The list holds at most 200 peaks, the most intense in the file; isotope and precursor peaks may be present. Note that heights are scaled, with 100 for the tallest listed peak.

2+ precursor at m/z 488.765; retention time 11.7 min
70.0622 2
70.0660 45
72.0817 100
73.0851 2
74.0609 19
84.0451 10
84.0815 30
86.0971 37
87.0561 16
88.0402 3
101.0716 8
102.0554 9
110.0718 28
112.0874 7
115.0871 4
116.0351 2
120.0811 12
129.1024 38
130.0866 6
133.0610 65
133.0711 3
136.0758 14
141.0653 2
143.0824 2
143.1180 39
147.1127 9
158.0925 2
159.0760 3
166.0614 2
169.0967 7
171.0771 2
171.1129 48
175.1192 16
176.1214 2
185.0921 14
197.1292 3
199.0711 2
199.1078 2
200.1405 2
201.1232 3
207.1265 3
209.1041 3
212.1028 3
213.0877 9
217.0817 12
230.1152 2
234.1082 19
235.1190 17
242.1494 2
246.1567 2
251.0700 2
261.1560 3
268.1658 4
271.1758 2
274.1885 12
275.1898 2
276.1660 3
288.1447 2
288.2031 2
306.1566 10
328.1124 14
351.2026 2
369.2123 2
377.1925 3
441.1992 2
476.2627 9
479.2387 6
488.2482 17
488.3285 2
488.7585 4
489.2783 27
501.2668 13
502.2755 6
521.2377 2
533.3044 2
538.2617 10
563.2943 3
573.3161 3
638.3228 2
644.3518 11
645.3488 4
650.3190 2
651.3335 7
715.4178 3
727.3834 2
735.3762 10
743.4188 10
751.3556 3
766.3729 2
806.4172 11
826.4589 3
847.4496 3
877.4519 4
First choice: VAAPHPAVTN, very high
PTMs: none; Elemental formula: C43H69N13O13; Calculated mass: 975.5138 Da; Matched intensity: 56%; Source protein: Outer membrane protein beta-barrel domain-containing protein (MXAN_3146, Q1D7M4); Protein positions: 220-229; Organism: Myxococcus xanthus; Measured neutral mass: 975.515 Da
Assignments: 133.06: y1+; 234.11: y2+; 501.27: y5+; 638.32: y6+; 735.38: y7+; 806.42: y8+; 877.45: y9+; 171.11: b2+; 242.15: b3+; 476.26: b5+; 573.32: b6+; 644.35: b7+; 743.42: b8+; 116.04: y1-NH3+; 217.08: y2-NH3+; 826.46: b9-H2O+; 143.12: a2+; 115.09: int(AA-CO); 143.08: int(AA); 169.10: int(AP); 201.12: int(VT); 235.12: int(PH); 268.17: int(PAV); 306.16: int(APH); 369.21: int(PAVT); 377.19: int(AAPH); 502.28: int(PHPAV); 70.07: imm P; 72.08: imm V; 74.06: imm T; 87.06: imm N; 110.07: imm H; 73.09: imm V 13C

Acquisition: The biological material was derived from Myxococcus xanthus DK 1622. Sample conditions: strain: DK1622 derivative. Digested with trypsin. Spectra were acquired on Q Exactive.